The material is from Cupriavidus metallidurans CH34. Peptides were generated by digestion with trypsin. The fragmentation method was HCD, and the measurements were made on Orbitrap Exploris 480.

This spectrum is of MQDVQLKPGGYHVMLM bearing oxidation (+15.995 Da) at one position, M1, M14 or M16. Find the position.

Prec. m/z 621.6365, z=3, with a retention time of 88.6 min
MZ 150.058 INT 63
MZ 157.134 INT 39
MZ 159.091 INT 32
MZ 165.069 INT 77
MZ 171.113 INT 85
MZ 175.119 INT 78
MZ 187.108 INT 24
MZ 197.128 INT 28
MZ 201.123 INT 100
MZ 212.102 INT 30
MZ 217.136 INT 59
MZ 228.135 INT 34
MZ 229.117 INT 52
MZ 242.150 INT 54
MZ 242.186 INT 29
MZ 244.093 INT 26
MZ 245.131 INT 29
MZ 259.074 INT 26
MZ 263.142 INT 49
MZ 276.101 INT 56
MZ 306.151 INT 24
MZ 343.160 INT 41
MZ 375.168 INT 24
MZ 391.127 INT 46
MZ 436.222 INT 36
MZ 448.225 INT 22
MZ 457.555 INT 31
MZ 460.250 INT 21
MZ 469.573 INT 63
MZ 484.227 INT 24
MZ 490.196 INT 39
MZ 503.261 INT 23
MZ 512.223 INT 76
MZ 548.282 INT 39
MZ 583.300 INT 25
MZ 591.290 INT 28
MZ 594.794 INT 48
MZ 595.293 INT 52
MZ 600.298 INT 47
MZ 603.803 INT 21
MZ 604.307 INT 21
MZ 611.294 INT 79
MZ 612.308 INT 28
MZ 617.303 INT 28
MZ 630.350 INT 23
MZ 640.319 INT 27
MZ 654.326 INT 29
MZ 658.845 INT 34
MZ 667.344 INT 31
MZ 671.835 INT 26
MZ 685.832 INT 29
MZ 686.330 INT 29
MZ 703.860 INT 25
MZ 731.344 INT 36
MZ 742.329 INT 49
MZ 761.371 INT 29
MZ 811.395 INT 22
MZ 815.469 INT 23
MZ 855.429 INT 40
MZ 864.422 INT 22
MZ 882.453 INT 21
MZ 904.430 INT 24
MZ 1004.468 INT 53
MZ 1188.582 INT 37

Evidence: b2 at 276.101, b3 at 391.127 and y9 at 1004.468. Fits M1. Does not fit M14. ion(s): y1 at 150.058, b2 at 276.101 and y9 at 1004.468 | fits: M1 | does not fit: M16. The site turns out to be M1: M(+15.99)QDVQLKPGGYHVMLM.

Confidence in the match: 0.99
Peaks accounted for: y1 at 150.058 | b2 at 276.101 | y9 at 1004.468 | y2 at 263.142 | b3 at 391.127 | b4 at 490.196 | b6 at 731.344 | b6-CH4SO at 667.344 | b2-CH4SO at 212.102 | b12^2 13C at 686.330 | y2-H2O at 245.131 | b12^2 at 685.832 | b11^2 at 617.303 | b2-NH3 at 259.074